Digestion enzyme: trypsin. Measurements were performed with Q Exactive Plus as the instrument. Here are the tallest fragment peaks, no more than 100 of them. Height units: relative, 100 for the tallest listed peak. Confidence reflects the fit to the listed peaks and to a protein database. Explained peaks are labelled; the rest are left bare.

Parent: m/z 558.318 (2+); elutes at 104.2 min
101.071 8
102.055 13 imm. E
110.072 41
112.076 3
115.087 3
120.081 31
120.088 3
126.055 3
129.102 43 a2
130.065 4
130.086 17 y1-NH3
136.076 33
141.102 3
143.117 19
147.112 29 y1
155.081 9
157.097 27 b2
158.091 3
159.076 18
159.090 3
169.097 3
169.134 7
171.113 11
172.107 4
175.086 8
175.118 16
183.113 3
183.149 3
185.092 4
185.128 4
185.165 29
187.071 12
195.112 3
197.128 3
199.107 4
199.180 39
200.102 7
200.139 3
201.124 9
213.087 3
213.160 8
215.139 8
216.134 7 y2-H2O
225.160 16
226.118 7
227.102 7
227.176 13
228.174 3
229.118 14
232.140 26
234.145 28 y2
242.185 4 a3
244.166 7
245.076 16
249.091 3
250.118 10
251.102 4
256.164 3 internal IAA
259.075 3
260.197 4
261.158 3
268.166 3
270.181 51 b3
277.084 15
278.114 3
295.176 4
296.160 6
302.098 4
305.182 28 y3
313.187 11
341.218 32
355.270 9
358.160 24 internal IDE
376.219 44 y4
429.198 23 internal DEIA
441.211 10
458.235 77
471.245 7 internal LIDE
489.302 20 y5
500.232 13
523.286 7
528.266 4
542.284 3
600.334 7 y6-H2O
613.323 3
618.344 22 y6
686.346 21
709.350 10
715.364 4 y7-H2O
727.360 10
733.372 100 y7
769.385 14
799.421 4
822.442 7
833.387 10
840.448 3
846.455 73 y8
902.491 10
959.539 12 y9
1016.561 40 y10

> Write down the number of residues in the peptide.
Its length is 11 residues.

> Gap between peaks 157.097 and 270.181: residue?
The spacing comes out at 113.084. That corresponds to leucine or isoleucine (L/I), residue mass 113.084.

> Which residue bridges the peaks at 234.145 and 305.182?
The match is alanine (A): gap 71.037, residue mass 71.037.

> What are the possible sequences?
#1 VGLIDEIAASK [confident]

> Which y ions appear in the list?
y1, y2, y3, y4, y5, y6, y7, y8, y9 and y10.

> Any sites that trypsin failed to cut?
No missed sites.

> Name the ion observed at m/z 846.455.
The m/z 846.455 peak is y8, meaning the last 8 residues (IDEIAASK), charge 1+.

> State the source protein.
Enoyl-CoA delta isomerase 1, mitochondrial (5565372, A0A1S4F8J4), residues 198 to 208; the same sequence is also encoded elsewhere (other genes: 1).